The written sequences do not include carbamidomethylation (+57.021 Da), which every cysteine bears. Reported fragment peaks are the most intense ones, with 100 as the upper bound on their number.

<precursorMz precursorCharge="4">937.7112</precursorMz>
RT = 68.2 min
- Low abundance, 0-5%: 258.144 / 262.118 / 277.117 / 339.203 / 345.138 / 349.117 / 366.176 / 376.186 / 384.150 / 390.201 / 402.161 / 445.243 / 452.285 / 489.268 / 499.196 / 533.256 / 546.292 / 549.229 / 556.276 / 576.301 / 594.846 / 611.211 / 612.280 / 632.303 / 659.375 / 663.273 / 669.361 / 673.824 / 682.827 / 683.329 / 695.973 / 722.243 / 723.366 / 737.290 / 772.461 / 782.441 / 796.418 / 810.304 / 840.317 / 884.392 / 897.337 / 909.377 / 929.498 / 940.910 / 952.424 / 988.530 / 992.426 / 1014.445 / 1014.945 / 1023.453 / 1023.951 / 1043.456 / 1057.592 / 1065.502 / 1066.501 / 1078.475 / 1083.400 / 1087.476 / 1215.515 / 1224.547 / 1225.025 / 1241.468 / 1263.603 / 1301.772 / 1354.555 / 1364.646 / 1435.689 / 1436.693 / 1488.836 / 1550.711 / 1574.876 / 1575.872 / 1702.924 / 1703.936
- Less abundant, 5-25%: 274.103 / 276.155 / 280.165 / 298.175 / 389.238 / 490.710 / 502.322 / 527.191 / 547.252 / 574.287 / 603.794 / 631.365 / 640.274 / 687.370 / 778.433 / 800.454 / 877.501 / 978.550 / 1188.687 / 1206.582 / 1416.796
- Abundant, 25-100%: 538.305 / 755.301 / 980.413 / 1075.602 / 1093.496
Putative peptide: MEEHLDPGALLGTADSM(ox)NFGASADILPTVFEILEK
Posterior probability: 99%
Formula: C165H259N39O56S2
Monoisotopic mass: 3746.8059 Da
Mass error: +2.6 ppm
Backbone bonds with an ion: 24 of 34
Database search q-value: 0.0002
Source protein: 5,10-methenyltetrahydromethanopterin hydrogenase (hmd, O27211)
Protein positions: 307-341
Species: Methanothermobacter thermautotrophicus
Precursor neutral mass: 3746.816 Da
Residues the ladder does not order: M1-H4, P7-G8, S16-F19, G20-A21, S22-A23, E34-K35
Labelled peaks: 1075.602 y9 | 1093.496 b10 | 755.301 b6 | 980.413 b9 | 538.305 y9(2+) | 1206.582 b11 | 778.433 y6 | 574.287 internal-PTVFE | 1188.687 y10 | 687.370 internal-PTVFEI | 547.252 b10(2+) | 877.501 y7 | 274.103 internal-ADS | 978.550 y8 | 502.322 y4 | 640.274 b5 | 490.710 b9(2+) | 389.238 y3 | 280.165 internal-PTV-H2O | 1416.796 y12 | 603.794 b11(2+) | 527.191 b4 | 631.365 y5 | 276.155 y2 | 298.175 internal-PTV | 1263.603 b12 | 909.377 b8 | 258.144 y2-H2O | 390.201 internal-FEI | 1014.945 b19-NH3(2+) | 345.138 internal-GTAD | 1057.592 y9-H2O | 277.117 internal-FE | 1575.872 y14 M+1 | 1550.711 b15 | 1023.951 b19(2+) M+1 | 940.910 b18-H2O(2+) | 1215.515 b24-NH3(2+) | 366.176 internal-HLD | 1301.772 y11 | 594.846 y10(2+) | 445.243 internal-PTVF | 1436.693 b14 M+1 | 1703.936 y16 M+1 | 632.303 b12(2+) | 339.203 internal-PGAL | 1043.456 b20-NH3(2+) | 452.285 internal-PGALL | 376.186 internal-VFE | 1574.876 y14 | 612.280 a5 | 1364.646 b13 | 1014.445 b19-H2O(2+) | 673.824 b13-H2O(2+) | 1023.453 b19(2+) | 952.424 a9 | 1435.689 b14 | 1702.924 y16 | 1078.475 b21-H2O(2+) | 1087.476 b21(2+) | 683.329 b13(2+) M+1 | 737.290 b6-H2O | 489.268 internal-VFEI | 1066.501 a10 M+1 | 349.117 internal-SM(ox)N | 682.827 b13(2+) | 1065.502 a10 | 262.118 internal-NF | 499.196 a4

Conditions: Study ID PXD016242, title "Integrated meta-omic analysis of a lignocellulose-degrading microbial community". Recorded for this sample: organism: SEM1b microbial consortium (Ruminiclostridium thermocellum, Coprothermobacter proteolyticus, Methanothermobacter thermautotrophicus and others); material: cells from culture; medium: spruce cellulose medium; time: 18 h. Digestion protease: trypsin. Instrument: Q Exactive (fragmentation by HCD).